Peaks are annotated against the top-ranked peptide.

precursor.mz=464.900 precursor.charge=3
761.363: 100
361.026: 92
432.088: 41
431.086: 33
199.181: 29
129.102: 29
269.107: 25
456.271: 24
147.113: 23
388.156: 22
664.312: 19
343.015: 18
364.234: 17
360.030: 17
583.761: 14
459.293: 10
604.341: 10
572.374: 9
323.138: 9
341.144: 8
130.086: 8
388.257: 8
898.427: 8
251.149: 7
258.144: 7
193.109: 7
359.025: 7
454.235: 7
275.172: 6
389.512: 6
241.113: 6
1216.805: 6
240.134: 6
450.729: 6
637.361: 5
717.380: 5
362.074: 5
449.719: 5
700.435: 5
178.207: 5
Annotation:
  147.113 y1 +K
  275.172 y2 +Q
  664.312 y6
  761.363 y7 +P
  898.427 y8 +H
  449.719 y8 2+
  583.761 y10 2+ +HM
  389.512 y10 3+
  364.234 b3 +LLH
  450.729 b8 2+
  129.102 y1-H2O
  130.086 y1-NH3
  258.144 y2-NH3
  199.181 a2
Plausible peptides: {"LLHMHPGNMSQK": "99%"}
PTMs: none; Calculated mass: 1391.6802 Da; Bond coverage: 8 of 11; Protein: tRNA (adenine(58)-N(1))-methyltransferase non-catalytic subunit TRM6 (LOC113492606, A0A7E5VCB6); Location: 225-236; Measured neutral mass: 1391.678 Da; Residues whose order the peaks leave open: G7-N8, M9-S10

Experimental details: Species listed for the study: Spodoptera frugiperda and Trichoplusia ni. Experimental condition: strain: High Five; material: cells; extract: tryptic peptides, high pH reversed-phase prefractionated; method: MaxQuant Andromeda peak list, HCD FTMS. Enzymatic digestion was performed using trypsin. Fragment peaks have been charge-reduced to 1+ wherever their charge could be determined.